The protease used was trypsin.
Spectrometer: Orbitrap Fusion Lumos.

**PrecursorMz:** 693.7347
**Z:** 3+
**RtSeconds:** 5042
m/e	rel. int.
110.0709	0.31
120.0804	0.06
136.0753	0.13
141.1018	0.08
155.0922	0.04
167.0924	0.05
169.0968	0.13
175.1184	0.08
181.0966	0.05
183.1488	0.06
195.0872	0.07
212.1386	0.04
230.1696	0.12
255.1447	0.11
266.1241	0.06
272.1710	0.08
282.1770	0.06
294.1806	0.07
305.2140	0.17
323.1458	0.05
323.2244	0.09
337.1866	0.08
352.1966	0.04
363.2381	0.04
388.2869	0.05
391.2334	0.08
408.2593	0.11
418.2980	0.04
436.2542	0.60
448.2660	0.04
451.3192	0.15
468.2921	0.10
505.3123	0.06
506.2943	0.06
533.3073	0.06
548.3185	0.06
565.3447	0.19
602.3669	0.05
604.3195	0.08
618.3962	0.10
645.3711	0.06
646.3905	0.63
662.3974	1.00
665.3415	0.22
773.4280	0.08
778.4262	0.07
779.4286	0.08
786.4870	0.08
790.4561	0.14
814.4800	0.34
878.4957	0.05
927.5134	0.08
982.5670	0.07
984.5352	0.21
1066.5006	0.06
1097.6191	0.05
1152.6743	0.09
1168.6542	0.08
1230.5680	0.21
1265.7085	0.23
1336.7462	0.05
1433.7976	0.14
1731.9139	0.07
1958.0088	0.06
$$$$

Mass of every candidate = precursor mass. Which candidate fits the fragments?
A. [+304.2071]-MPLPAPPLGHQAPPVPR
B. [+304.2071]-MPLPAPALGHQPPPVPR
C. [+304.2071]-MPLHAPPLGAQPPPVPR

Option B: [+304.2071]-MPLPAPALGHQPPPVPR.

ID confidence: confident
Ion assignments: 110.0709: H immonium, 141.1018: internal PA-CO, 167.0924: internal GH-CO, 169.0968: internal PA, 175.1184: y1, 195.0872: internal GH, 255.1447: y2-NH3, 266.1241: internal HQ, 272.1710: y2, 294.1806: internal PPV, 305.2140: cleaved tag, 323.1458: internal GHQ, 337.1866: internal PAPA, 391.2334: internal PPPV, 408.2593: a1, 436.2542: b1, 468.2921: y4, 505.3123: a2, 533.3073: b2, 548.3185: y5-NH3, 565.3447: y5, 604.3195: internal PALGHQ, 618.3962: a3, 645.3711: b10++, 646.3905: b3, 662.3974: y6, 773.4280: y7-NH3, 786.4870: a5, 790.4561: y7, 814.4800: b5, 927.5134: y8, 982.5670: b7, 984.5352: y9, 1097.6191: y10, 1152.6743: b9, 1168.6542: y11, 1265.7085: y12, 1336.7462: y13, 1433.7976: y14